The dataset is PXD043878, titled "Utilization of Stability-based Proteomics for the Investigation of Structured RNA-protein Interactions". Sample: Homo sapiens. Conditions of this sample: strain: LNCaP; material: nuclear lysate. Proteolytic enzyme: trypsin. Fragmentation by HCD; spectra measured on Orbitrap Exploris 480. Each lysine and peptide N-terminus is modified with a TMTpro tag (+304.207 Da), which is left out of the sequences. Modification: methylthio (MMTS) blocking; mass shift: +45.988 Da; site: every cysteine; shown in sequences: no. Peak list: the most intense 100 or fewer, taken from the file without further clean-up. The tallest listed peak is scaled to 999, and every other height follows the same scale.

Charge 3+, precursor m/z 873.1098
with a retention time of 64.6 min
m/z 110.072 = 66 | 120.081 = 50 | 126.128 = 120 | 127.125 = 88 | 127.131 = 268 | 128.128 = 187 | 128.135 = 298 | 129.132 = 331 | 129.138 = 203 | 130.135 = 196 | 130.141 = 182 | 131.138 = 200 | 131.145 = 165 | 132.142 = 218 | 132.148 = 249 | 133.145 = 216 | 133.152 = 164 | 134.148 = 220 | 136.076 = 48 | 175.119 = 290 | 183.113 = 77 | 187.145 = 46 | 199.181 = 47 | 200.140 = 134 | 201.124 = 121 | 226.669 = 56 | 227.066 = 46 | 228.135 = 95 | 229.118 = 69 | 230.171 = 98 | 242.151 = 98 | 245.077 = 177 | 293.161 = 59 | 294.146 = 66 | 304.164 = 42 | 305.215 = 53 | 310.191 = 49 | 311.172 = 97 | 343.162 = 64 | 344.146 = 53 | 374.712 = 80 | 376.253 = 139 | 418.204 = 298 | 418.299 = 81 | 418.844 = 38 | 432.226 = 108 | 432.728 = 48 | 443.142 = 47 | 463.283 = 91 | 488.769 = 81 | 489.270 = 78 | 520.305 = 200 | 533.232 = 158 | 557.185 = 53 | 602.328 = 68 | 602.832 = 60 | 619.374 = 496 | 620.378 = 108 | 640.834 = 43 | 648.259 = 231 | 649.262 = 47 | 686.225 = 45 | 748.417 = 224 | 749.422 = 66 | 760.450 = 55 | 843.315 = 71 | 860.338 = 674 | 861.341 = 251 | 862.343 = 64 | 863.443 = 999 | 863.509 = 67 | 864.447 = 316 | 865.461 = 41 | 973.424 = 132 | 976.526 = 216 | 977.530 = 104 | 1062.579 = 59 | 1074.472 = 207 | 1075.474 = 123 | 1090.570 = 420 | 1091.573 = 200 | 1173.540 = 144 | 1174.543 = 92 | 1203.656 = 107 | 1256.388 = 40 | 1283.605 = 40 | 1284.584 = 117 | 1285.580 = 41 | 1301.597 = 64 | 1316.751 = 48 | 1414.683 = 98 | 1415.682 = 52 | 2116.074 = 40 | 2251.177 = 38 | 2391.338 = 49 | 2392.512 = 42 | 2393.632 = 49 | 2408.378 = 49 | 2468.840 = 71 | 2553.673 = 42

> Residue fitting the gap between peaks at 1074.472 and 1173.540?
The residue matching the gap of 99.068 is valine (V), residue mass 99.068.

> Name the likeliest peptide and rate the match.
- ASGVEDLNIIQVTIPDDDNER [99%]

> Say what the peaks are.
175.119 y1
304.164 y2
418.204 y3
533.232 y4
648.259 y5
860.338 y7
973.424 y8
1074.472 y9
1173.540 y10
1301.597 y11
1414.683 y12
376.253 b1
463.283 b2
520.305 b3
619.374 b4
748.417 b5
863.443 b6
976.526 b7
1090.570 b8
1203.656 b9
843.315 y7-NH3
1062.579 a8
183.113 int(VT-H2O)
200.140 int(LN-CO)
201.124 int(VT)
227.066 int(ED-H2O)
228.135 int(LN)
229.118 int(VE)
242.151 int(IQ)
245.077 int(ED)
343.162 int(DLN)
344.146 int(VED)
443.142 int(PDDD)
557.185 int(PDDDN)
686.225 int(PDDDNE)
305.215 whole tag
126.128 tag reporter
127.125 tag reporter
127.131 tag reporter
128.128 tag reporter
128.135 tag reporter
129.132 tag reporter
129.138 tag reporter
130.135 tag reporter
130.141 tag reporter
131.138 tag reporter
131.145 tag reporter
132.142 tag reporter
132.148 tag reporter
133.145 tag reporter
133.152 tag reporter
134.148 tag reporter
620.378 b4 isotope
649.262 y5 isotope
749.422 b5 isotope
861.341 y7 isotope
862.343 y7 2nd isotope
864.447 b6 isotope
977.530 b7 isotope
1075.474 y9 isotope
1091.573 b8 isotope
1174.543 y10 isotope
1415.682 y12 isotope